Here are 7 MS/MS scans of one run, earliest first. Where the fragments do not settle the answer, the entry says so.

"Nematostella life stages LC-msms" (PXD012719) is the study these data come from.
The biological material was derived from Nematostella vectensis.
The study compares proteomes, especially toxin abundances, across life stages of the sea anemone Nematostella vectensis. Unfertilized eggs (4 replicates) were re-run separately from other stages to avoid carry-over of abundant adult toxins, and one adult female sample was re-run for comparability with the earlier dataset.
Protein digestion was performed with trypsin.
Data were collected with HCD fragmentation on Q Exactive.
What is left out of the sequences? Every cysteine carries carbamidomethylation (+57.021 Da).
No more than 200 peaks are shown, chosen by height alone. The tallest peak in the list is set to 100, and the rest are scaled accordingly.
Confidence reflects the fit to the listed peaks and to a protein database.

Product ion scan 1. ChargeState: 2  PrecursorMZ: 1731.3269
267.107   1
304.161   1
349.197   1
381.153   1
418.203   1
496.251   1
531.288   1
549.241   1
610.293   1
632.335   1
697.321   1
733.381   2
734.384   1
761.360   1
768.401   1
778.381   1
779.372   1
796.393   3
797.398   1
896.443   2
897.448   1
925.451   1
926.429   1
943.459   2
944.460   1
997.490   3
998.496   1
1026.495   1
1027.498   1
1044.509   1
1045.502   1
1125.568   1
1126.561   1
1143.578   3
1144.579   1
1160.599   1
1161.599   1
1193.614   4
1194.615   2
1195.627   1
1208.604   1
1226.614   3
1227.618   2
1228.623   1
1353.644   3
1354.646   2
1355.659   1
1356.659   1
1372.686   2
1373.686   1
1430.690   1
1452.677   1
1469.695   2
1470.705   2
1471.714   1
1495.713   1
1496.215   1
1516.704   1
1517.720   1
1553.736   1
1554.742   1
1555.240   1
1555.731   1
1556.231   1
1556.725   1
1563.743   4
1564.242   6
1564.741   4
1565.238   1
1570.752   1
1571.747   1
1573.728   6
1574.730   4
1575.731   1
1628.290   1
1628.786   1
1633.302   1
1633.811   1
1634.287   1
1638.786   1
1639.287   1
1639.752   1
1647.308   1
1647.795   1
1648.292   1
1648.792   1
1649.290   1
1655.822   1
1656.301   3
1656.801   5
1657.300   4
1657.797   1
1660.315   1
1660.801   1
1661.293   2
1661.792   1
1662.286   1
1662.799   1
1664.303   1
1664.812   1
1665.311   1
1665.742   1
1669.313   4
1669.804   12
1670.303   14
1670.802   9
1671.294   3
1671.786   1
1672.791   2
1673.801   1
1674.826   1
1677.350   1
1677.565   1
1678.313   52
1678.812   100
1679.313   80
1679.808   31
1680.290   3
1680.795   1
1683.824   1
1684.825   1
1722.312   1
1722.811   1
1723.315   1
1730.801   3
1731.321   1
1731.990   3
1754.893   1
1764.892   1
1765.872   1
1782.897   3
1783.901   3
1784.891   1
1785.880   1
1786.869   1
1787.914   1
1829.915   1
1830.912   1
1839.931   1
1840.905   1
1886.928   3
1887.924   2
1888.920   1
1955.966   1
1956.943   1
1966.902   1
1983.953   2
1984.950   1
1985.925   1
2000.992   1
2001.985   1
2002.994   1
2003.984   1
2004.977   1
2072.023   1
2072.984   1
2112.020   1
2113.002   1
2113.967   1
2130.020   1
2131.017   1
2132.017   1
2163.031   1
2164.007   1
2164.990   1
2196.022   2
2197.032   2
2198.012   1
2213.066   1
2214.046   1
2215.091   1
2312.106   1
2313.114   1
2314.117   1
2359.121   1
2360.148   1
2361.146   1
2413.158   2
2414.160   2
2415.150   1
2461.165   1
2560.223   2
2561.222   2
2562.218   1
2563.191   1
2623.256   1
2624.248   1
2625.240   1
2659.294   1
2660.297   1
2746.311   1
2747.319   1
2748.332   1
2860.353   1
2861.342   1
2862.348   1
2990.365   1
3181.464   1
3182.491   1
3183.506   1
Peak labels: b2 = 267.107; y2 = 304.161; b3 = 381.153; b5-H2O = 549.241; b8-H2O = 896.443; b8-H2O iso1 = 897.448; y19²⁺ = 1143.578; y13 = 1638.786; y23 = 2746.311; y23 iso1 = 2747.319; y23 iso2 = 2748.332
Sequence: HENSVFTVMENTLVGYCPVTYTTLNERER via the M+2 peak, 0.55

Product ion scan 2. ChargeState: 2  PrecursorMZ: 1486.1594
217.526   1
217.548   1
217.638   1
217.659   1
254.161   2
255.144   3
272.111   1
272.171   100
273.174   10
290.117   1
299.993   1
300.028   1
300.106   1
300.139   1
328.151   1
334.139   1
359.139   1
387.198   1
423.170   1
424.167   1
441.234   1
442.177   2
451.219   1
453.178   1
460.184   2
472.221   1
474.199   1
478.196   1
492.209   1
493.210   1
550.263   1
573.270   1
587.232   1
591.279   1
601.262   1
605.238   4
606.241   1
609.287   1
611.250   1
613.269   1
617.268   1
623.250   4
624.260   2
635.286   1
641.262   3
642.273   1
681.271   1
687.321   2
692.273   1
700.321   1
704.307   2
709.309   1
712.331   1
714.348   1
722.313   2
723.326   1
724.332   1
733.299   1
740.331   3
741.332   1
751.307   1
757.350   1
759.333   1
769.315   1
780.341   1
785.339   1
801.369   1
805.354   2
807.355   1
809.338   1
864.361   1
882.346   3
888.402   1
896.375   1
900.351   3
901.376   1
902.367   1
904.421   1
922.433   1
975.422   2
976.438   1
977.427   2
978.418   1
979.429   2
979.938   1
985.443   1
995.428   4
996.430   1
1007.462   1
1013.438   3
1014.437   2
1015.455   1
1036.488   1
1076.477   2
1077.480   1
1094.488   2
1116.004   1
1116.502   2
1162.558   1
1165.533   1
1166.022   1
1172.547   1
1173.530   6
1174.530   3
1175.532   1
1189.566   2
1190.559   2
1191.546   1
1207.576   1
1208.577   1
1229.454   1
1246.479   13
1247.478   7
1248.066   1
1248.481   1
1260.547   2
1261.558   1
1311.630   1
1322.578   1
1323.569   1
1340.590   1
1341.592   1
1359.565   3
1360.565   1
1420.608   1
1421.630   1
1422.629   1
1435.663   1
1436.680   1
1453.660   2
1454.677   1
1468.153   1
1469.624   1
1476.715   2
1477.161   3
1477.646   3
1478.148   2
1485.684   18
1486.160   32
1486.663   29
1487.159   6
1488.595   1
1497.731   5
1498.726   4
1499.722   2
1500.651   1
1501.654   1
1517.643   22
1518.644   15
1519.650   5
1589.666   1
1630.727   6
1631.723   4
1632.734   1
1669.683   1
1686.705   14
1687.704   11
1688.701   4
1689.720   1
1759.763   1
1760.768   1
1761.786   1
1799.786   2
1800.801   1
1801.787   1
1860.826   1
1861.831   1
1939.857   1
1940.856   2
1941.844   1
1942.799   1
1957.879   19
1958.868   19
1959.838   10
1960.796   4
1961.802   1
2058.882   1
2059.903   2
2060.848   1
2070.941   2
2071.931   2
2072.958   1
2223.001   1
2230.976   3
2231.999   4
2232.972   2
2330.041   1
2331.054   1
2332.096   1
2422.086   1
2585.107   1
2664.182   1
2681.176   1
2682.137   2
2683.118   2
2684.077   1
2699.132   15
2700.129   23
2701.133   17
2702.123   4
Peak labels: y2-H2O = 254.161; y2-NH3 = 255.144; b3-H2O = 272.111; y2 = 272.171; y2 iso1 = 273.174; b3 = 290.117; internal PTE = 328.151; b4-H2O = 359.139; y3 = 387.198; internal YVC = 423.170; internal LPTE = 441.234; internal PCSP = 442.177; internal STYV = 451.219; b5-H2O = 460.184; internal CLPT = 472.221; b5 = 478.196; y4 = 550.263; b6-H2O = 623.250; b6 = 641.262; y5 = 687.321; a7 = 712.331; b7-H2O = 722.313; b7 = 740.331; b7 iso1 = 741.332; y13²⁺ = 759.333; y6 = 801.369; y14-NH3²⁺ = 807.355; b8-H2O = 882.346; y7 = 888.402; b8 = 900.351; y8 = 975.422; y17²⁺ = 979.429; y17²⁺ iso1 = 979.938; a9 = 985.443; b9-H2O = 995.428; b9-H2O iso1 = 996.430; b9 = 1013.438; b9 iso1 = 1014.437; y9 = 1076.477; y9 iso1 = 1077.480; y19²⁺ = 1116.004; y19²⁺ iso1 = 1116.502; y20²⁺ = 1165.533; y10 = 1173.530; y10 iso1 = 1174.530; y10 iso2 = 1175.532; y11 = 1260.547; y11 iso1 = 1261.558; b12-H2O = 1322.578; b12 = 1340.590; b12 iso1 = 1341.592; y12 = 1420.608; b13-H2O = 1435.663; b13 = 1453.660; precursor-NH3²⁺ = 1477.161; y13 = 1517.643; y13 iso1 = 1518.644; y13 iso2 = 1519.650; y14 = 1630.727; y14 iso1 = 1631.723; y14 iso2 = 1632.734; y15 = 1759.763; y15 iso1 = 1760.768; y15 iso2 = 1761.786; y16 = 1860.826; y16 iso1 = 1861.831; y17-H2O = 1939.857; y17-NH3 = 1940.856; y17-NH3 iso1 = 1941.844; y17 = 1957.879; y17 iso1 = 1958.868; y18 = 2070.941; y18 iso1 = 2071.931; y19 = 2230.976; y20 = 2330.041; y20 iso1 = 2331.054; y23-NH3 = 2664.182; y23 = 2681.176; b24-NH3 = 2682.137; b24-NH3 iso1 = 2683.118; b24 = 2699.132; b24 iso1 = 2700.129; b24 iso2 = 2701.133; b24 iso3 = 2702.123
Sequence: SAMSTYVCLPTELPCSPTSSNHYDPR via the M+1 peak, 0.99
Modifications: only the fixed ones
Monoisotopic mass: 2969.2994 Da
Bonds covered: 21 of 25
Taxon: Nematostella vectensis
Stretches of unproven order: S1-M3, S4-T5, P25-R26

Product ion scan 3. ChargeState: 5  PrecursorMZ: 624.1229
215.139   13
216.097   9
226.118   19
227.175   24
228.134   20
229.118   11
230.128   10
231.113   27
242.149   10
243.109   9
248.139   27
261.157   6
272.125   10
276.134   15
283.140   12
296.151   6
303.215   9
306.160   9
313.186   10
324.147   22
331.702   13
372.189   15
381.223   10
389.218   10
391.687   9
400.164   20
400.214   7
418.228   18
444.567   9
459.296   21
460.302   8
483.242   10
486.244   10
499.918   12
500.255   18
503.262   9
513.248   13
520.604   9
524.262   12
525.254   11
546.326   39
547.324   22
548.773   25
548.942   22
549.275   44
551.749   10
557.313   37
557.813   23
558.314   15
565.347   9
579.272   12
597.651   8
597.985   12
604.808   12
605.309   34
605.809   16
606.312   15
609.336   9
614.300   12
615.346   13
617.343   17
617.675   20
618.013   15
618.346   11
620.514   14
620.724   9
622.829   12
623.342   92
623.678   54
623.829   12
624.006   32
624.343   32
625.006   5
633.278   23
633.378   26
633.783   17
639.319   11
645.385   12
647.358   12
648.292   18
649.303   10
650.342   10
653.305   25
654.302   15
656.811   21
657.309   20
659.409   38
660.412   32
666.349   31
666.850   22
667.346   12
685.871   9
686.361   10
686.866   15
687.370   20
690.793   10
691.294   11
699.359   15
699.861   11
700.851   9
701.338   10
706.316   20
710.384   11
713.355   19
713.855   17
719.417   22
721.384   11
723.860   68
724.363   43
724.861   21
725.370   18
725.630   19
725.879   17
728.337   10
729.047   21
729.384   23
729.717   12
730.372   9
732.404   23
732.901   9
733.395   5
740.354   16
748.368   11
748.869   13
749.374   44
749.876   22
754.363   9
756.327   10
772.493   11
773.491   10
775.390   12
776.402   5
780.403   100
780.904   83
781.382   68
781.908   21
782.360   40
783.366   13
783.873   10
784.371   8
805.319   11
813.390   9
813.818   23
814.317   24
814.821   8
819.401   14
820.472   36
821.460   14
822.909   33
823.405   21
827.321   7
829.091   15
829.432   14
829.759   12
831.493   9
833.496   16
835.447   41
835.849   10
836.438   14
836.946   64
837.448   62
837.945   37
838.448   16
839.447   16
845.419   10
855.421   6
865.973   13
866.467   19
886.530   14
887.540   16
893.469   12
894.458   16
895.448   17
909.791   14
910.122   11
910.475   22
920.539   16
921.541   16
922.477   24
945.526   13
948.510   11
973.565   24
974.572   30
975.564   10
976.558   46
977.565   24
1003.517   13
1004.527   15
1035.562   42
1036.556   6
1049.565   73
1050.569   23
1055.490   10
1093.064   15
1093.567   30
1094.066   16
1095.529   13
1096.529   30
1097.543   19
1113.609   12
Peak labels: internal LGG = 228.134; internal GGQ = 243.109; a2 = 248.139; b2 = 276.134; y2 = 303.215; y5²⁺ = 331.702; b3-NH3 = 372.189; b3 = 389.218; internal PGMN = 400.164; y12³⁺ = 444.567; b5 = 503.262; internal PGMNI = 513.248; y14³⁺ = 520.604; y10²⁺ = 557.313; y10²⁺ iso1 = 557.813; y10²⁺ iso2 = 558.314; y4 = 565.347; b6-NH3 = 614.300; precursor-NH3⁵⁺ = 620.514; b13-H2O²⁺ = 656.811; b13-H2O²⁺ iso1 = 657.309; y12²⁺ = 666.349; y12²⁺ iso1 = 666.850; y12²⁺ iso2 = 667.346; b14-H2O²⁺ = 713.355; b14-H2O²⁺ iso1 = 713.855; y6 = 719.417; y13²⁺ = 723.860; y13²⁺ iso1 = 724.363; y13²⁺ iso2 = 724.861; b7-H2O = 728.337; y20³⁺ = 729.047; y20³⁺ iso1 = 729.384; y20³⁺ iso2 = 729.717; y14²⁺ = 780.403; y14²⁺ iso1 = 780.904; y7 = 820.472; y23³⁺ = 829.091; y23³⁺ iso1 = 829.432; y23³⁺ iso2 = 829.759; b16²⁺ = 835.447; y15²⁺ = 836.946; y15²⁺ iso1 = 837.448; y15²⁺ iso2 = 837.945; y15²⁺ iso3 = 838.448; y26³⁺ = 909.791; y26³⁺ iso1 = 910.122; y9 = 976.558; y9 iso1 = 977.565; y20²⁺ = 1093.064; y20²⁺ iso1 = 1093.567; y20²⁺ iso2 = 1094.066; y10 = 1113.609
Sequence: QFLGGQDGKPGMNILIDSMHGVTGPYVKR via the M+1 peak, 0.85
Modifications: none
Monoisotopic mass: 3114.5743 Da
Bonds covered: 16 of 28
Taxon: Nematostella vectensis
Stretches of unproven order: Q1-F2, D7-K9, P10-I14, S18-M19, G21-V22, Y26-V27, K28-R29

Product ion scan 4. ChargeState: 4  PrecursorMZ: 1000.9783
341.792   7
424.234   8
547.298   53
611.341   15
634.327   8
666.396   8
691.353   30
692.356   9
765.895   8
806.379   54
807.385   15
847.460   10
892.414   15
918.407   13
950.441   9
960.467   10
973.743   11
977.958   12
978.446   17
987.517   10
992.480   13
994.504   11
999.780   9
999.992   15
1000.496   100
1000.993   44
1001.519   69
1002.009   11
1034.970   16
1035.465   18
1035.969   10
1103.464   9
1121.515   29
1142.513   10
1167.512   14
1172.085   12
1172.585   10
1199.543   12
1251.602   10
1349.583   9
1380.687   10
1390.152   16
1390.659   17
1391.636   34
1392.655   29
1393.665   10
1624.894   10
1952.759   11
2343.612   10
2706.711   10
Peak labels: y5 = 547.298; b10²⁺ = 611.341; y6 = 634.327; y7 = 691.353; y7 iso1 = 692.356; y8 = 806.379; y8 iso1 = 807.385; y10 = 992.480; y11 = 1121.515; b22²⁺ = 1251.602; b24²⁺ = 1390.152; b24²⁺ iso1 = 1390.659
Sequence: RLLTMLNLHEIYTGTDDVN(deam)GDEYNVESVDGSPGAFR via the M+2 peak, 0.75 or RLLTMLNLHEIYTGTDDVNGDEYNVESVDGSPGAFR via the M+3 peak, 0.10
A deamidated peptide is hard to tell from a heavier isotope of the unmodified one.
Taxon: Nematostella vectensis

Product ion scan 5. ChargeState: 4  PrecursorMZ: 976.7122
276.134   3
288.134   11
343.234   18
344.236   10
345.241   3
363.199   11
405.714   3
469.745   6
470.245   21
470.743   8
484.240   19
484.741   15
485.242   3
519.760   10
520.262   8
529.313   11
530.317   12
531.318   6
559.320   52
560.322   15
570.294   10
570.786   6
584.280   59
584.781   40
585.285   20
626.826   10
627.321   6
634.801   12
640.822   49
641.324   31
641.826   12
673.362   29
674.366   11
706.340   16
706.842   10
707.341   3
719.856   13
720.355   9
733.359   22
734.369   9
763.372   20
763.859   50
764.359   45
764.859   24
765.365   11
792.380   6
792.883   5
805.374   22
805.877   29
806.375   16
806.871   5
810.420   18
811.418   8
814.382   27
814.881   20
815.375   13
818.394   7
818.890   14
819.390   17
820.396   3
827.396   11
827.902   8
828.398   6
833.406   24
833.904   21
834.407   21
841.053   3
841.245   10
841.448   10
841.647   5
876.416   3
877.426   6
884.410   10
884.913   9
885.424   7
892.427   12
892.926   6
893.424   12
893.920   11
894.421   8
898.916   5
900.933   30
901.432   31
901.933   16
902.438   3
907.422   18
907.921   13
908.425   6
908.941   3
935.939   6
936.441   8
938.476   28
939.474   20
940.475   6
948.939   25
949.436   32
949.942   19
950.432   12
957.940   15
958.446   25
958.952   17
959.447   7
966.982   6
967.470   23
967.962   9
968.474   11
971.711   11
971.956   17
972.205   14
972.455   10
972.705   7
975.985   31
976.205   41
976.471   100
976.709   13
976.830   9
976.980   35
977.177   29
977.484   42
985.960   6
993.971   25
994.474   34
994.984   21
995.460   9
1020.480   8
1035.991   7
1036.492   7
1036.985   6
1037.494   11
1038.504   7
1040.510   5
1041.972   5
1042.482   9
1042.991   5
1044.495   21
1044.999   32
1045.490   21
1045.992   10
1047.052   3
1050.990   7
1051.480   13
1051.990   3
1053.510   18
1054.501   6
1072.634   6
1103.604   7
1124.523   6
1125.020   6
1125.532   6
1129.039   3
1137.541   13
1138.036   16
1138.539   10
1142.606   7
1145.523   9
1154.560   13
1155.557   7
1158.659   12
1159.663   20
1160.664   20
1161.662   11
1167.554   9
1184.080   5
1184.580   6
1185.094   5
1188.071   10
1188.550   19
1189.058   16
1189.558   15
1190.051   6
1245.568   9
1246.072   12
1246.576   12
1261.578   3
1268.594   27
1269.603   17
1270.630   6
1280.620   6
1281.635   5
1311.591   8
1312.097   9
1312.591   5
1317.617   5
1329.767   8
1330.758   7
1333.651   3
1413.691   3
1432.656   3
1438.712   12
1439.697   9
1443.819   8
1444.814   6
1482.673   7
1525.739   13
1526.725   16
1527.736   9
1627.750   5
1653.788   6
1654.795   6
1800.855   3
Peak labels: internal FQ = 276.134; internal TW = 288.134; y3 = 363.199; y7²⁺ = 405.714; y9²⁺ = 469.745; y9²⁺ iso1 = 470.245; y9²⁺ iso2 = 470.743; b8²⁺ = 484.240; b8²⁺ iso1 = 484.741; b8²⁺ iso2 = 485.242; b9²⁺ = 519.760; b9²⁺ iso1 = 520.262; y5 = 559.320; y5 iso1 = 560.322; b5 = 570.294; b10²⁺ = 584.280; b10²⁺ iso1 = 584.781; b10²⁺ iso2 = 585.285; y12²⁺ = 634.801; b11²⁺ = 640.822; b11²⁺ iso1 = 641.324; b11²⁺ iso2 = 641.826; y6 = 673.362; y6 iso1 = 674.366; b12²⁺ = 706.340; b12²⁺ iso1 = 706.842; b12²⁺ iso2 = 707.341; y14²⁺ = 719.856; y14²⁺ iso1 = 720.355; b6 = 733.359; b6 iso1 = 734.369; y15²⁺ = 763.372; b13²⁺ = 763.859; b13²⁺ iso1 = 764.359; b13²⁺ iso2 = 764.859; b13²⁺ iso3 = 765.365; y21³⁺ = 792.380; b14-H2O²⁺ = 805.374; b14-NH3²⁺ = 805.877; b14-NH3²⁺ iso1 = 806.375; b14-NH3²⁺ iso2 = 806.871; y7 = 810.420; y7 iso1 = 811.418; b14²⁺ = 814.382; b14²⁺ iso1 = 814.881; y16-H2O²⁺ = 818.394; y16-NH3²⁺ = 818.890; y16-NH3²⁺ iso1 = 819.390; y16²⁺ = 827.396; y16²⁺ iso1 = 827.902; y16²⁺ iso2 = 828.398; y17-NH3²⁺ = 892.427; y17-NH3²⁺ iso1 = 892.926; y17-NH3²⁺ iso2 = 893.424; y17-NH3²⁺ iso3 = 893.920; b15-NH3²⁺ = 898.916; y17²⁺ = 900.933; y17²⁺ iso1 = 901.432; y17²⁺ iso2 = 901.933; y17²⁺ iso3 = 902.438; b15²⁺ = 907.422; b15²⁺ iso1 = 907.921; b15²⁺ iso2 = 908.425; y9 = 938.476; a8 = 939.474; a8 iso1 = 940.475; b16-H2O²⁺ = 948.939; b16-NH3²⁺ = 949.436; b16-NH3²⁺ iso1 = 949.942; b16²⁺ = 957.940; b16²⁺ iso1 = 958.446; b16²⁺ iso2 = 958.952; b16²⁺ iso3 = 959.447; b8 = 967.470; b8 iso1 = 968.474; precursor-NH3⁴⁺ = 971.711; precursor-NH3⁴⁺ iso1 = 971.956; precursor-NH3⁴⁺ iso2 = 972.205; precursor-NH3⁴⁺ iso3 = 972.455; y18²⁺ = 993.971; y18²⁺ iso1 = 994.474; y18²⁺ iso2 = 994.984; y19-NH3²⁺ = 1035.991; y19-NH3²⁺ iso1 = 1036.492; y19-NH3²⁺ iso2 = 1036.985; y19-NH3²⁺ iso3 = 1037.494; b17-H2O²⁺ = 1041.972; b17-NH3²⁺ = 1042.482; b17-NH3²⁺ iso1 = 1042.991; y19²⁺ = 1044.495; y19²⁺ iso1 = 1044.999; b17²⁺ = 1050.990; y10 = 1053.510; b18²⁺ = 1124.523; b18²⁺ iso1 = 1125.020; y20-NH3²⁺ = 1129.039; y20²⁺ = 1137.541; y20²⁺ iso1 = 1138.036; y20²⁺ iso2 = 1138.539; y11 = 1154.560; y11 iso1 = 1155.557; b10 = 1167.554; y21²⁺ = 1188.071; b19²⁺ = 1188.550; b19²⁺ iso1 = 1189.058; b19²⁺ iso2 = 1189.558; b19²⁺ iso3 = 1190.051; y22²⁺ = 1245.568; y22²⁺ iso1 = 1246.072; y22²⁺ iso2 = 1246.576; y12 = 1268.594; y12 iso1 = 1269.603; b11 = 1280.620; b11 iso1 = 1281.635; y14 = 1438.712; y15 = 1525.739; b13 = 1526.725; b13 iso1 = 1527.736; b14 = 1627.750; y16 = 1653.788; y16 iso1 = 1654.795; y17 = 1800.855
Sequence: DIANRYPHAELMDTWTWFQSGINTDGAHNPVTSR via the M+3 peak, 0.99
Modifications: none
Monoisotopic mass: 3899.8074 Da
Bonds covered: 23 of 33
Taxon: Nematostella vectensis
Stretches of unproven order: D1-R5, P7-H8, G21-I22, G26-A27, P30-V31, T32-R34

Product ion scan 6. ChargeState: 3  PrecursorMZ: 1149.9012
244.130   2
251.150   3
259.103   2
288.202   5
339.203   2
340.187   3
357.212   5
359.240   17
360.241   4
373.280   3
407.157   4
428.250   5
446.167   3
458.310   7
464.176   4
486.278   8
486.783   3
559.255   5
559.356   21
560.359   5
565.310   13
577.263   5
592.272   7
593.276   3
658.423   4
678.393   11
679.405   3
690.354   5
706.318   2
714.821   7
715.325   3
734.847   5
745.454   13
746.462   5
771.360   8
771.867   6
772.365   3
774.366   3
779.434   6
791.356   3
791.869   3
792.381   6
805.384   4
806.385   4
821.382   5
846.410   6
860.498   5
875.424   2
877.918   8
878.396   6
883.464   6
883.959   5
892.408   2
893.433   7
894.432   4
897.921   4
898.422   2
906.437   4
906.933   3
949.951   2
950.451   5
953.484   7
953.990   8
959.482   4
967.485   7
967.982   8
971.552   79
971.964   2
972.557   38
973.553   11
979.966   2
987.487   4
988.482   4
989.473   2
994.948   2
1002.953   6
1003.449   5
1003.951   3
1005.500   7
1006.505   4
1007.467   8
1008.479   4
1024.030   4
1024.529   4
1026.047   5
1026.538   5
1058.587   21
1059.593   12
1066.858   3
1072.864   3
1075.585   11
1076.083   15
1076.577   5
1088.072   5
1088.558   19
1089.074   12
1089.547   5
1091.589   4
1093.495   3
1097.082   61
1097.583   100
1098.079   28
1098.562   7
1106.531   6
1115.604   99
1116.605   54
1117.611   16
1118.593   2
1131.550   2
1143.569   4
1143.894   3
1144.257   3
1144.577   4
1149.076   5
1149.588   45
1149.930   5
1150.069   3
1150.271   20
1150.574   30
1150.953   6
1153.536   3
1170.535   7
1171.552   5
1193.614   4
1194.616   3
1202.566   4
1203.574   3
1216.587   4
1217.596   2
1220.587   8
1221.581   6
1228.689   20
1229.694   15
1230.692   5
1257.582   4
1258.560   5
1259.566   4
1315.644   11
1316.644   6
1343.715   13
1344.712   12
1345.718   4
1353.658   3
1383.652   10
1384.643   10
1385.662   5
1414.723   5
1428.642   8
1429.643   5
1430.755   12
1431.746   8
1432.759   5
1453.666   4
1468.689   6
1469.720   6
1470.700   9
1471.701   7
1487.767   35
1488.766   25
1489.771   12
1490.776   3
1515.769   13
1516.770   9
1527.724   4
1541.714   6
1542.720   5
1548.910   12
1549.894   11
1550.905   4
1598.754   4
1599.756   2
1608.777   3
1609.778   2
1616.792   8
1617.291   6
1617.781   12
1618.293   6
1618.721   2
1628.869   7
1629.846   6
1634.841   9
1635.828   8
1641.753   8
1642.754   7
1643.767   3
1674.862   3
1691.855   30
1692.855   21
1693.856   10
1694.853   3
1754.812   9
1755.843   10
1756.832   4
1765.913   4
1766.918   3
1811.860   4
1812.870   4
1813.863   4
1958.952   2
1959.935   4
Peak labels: internal LH = 251.150; internal SGN = 259.103; y2 = 288.202; internal PEL = 340.187; y3 = 359.240; y3 iso1 = 360.241; internal FGSD = 407.157; y4 = 458.310; y9²⁺ = 486.278; y9²⁺ iso1 = 486.783; y5 = 559.356; y5 iso1 = 560.359; internal PELHD = 592.272; internal PELHD iso1 = 593.276; y6 = 658.423; b6 = 690.354; y7 = 745.454; y7 iso1 = 746.462; b7 = 805.384; b7 iso1 = 806.385; b15²⁺ = 821.382; b16²⁺ = 877.918; b8 = 892.408; b17-NH3²⁺ = 897.921; b17-NH3²⁺ iso1 = 898.422; b17²⁺ = 906.437; b17²⁺ iso1 = 906.933; y9 = 971.552; y9 iso1 = 972.557; y9 iso2 = 973.553; b18²⁺ = 979.966; b9-H2O = 987.487; b9-NH3 = 988.482; b9 = 1005.500; b9 iso1 = 1006.505; y10 = 1058.587; y10 iso1 = 1059.593; y11-H2O = 1097.583; y11 = 1115.604; y11 iso1 = 1116.605; y11 iso2 = 1117.611; precursor-NH3³⁺ = 1143.569; precursor-NH3³⁺ iso1 = 1143.894; b11-H2O = 1202.566; b11-H2O iso1 = 1203.574; b11 = 1220.587; b11 iso1 = 1221.581; y12 = 1228.689; y12 iso1 = 1229.694; y12 iso2 = 1230.692; y13 = 1343.715; y13 iso1 = 1344.712; y13 iso2 = 1345.718; b12 = 1383.652; y14 = 1430.755; y14 iso1 = 1431.746; y14 iso2 = 1432.759; b13-NH3 = 1453.666; b13 = 1470.700; b13 iso1 = 1471.701; y15 = 1487.767; y15 iso1 = 1488.766; y15 iso2 = 1489.771; y15 iso3 = 1490.776; b14 = 1527.724; y31²⁺ = 1616.792; y31²⁺ iso1 = 1617.291; y31²⁺ iso2 = 1617.781; y31²⁺ iso3 = 1618.293; y16 = 1634.841; b15 = 1641.753; b15 iso1 = 1642.754; b15 iso2 = 1643.767; y17 = 1691.855; y17 iso1 = 1692.855; y17 iso2 = 1693.856; y17 iso3 = 1694.853; b16 = 1754.812; b17 = 1811.860; b17 iso1 = 1812.870; b17 iso2 = 1813.863
Sequence: NVPELHDSLTNYSGNLGFGSDIGSPESVTVALR via the M+2 peak, 0.99
Modifications: none
Monoisotopic mass: 3444.6797 Da
Bonds covered: 25 of 32
Taxon: Nematostella vectensis
Stretches of unproven order: N1-V2, P3-H6, T10-N11, P25-E26, L32-R33

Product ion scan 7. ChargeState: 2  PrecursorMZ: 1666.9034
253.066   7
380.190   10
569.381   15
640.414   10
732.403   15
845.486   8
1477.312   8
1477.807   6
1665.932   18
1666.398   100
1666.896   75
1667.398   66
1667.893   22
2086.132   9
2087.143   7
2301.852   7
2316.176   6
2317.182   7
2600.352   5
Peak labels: b3 = 380.190; y5 = 569.381; y6 = 640.414; b7 = 732.403; b8 = 845.486; y21 = 2316.176; y21 iso1 = 2317.182
Sequence: IHEPVGVIGIACPDECSLLAFVSLLAPAIIR via the M+2 peak, 0.60